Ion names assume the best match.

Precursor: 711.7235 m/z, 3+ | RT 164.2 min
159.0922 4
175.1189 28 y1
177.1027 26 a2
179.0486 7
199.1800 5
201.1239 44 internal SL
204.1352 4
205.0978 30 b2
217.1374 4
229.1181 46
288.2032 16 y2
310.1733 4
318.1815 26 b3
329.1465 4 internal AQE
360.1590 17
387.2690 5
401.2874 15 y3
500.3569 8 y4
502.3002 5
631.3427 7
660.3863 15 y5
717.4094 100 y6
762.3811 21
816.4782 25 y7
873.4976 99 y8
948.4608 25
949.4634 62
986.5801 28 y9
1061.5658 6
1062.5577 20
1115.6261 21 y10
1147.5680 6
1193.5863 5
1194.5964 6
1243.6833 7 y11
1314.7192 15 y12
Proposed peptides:
* GFLFGPSLAQELGVGC[Carbamidomethyl]VLIR, 99%
Mods: carbamidomethylation on C16 | Chemical formula: C98H157N25O26S | Theoretical neutral mass: 2132.1452 Da | Explained intensity: 66% | Cleavages seen: 14 of 19 | Protein match: Adenine phosphoribosyltransferase (Aprt, P08030) | Location: 68-87 | Measured neutral mass: 2132.149 Da | Residues whose order the peaks leave open: G1-F2, F4-L8
Apparently also in the isolation window: DLMLWMEDVIR, 2+, precursor 710.85. Ions: b2 229.1181, b3 360.1590, y3 387.2690, y4 502.3002, y5 631.3427, y6 762.3811, y7 948.4608

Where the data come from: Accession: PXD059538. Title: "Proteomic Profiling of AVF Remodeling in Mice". Material from Mus musculus was analysed. The sample: material: inferior vena cava tissue; time: postoperative day 7. Enzyme: trypsin. Instrument = Q Exactive HF.